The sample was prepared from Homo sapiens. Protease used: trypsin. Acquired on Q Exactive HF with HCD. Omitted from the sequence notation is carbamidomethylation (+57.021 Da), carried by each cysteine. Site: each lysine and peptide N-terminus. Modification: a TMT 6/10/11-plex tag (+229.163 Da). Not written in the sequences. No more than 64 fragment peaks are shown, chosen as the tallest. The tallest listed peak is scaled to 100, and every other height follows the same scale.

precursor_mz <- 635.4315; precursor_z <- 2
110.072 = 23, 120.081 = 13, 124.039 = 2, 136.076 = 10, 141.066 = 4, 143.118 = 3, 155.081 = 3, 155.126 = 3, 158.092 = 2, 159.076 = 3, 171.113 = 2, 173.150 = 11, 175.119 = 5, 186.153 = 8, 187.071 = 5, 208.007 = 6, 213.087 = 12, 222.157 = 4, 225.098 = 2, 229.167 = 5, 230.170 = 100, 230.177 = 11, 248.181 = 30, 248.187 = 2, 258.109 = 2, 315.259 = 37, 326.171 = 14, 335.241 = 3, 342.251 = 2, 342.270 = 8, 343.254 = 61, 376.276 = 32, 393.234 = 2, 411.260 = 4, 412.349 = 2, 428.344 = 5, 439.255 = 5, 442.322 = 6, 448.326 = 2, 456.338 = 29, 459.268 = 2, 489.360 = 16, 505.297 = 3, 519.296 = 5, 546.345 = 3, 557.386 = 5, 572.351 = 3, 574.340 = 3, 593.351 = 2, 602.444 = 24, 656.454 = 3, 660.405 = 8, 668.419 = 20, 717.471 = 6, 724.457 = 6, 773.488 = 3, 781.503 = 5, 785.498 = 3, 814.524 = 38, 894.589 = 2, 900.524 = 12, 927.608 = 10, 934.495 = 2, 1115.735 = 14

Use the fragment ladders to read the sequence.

The precursor, m/z 635.4315 with charge state 2+, has neutral mass 1268.848 Da.

y series (read from the C-terminus; start 19.018, water plus a proton):
y1 376.276: +357.258 = K(+229.16)
y2 489.360: +113.084 = L/I
y3 602.444: +113.084 = L/I
y4 717.471: +115.027 = D
y5 814.524: +97.053 = P
y6 927.608: +113.084 = L/I
End of the y ladder to MH+: 342.25 = L/I with the terminal +229.16

From a start of one proton (1.007), the b ions read from the N-terminal end:
b1 343.254: +342.247 = L/I with the terminal +229.16
b2 456.338: +113.084 = L/I
b4 668.419: +212.081 = a gap consistent with D + P
b5 781.503: +113.084 = L/I
b6 894.589: +113.086 = L/I
Interval from the last b ion to the full peptide (MH+ less H2O): 357.26 = K(+229.16)

The spectrum is assigned to ILPDILK, calculated mass 1268.847 Da. These steps cannot tell L from I.

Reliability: very high, 99%
Annotated peaks: PD internal at 213.09; cleaved tag at 230.17; a1 at 315.26; LPD internal at 326.17; b1 at 343.25; y1 at 376.28; a2 at 428.34; LPDI internal at 439.26; b2 at 456.34; y2 at 489.36; y3 at 602.44; b4 at 668.42; y4 at 717.47; b5 at 781.50; y5 at 814.52; b6 at 894.59; y6 at 927.61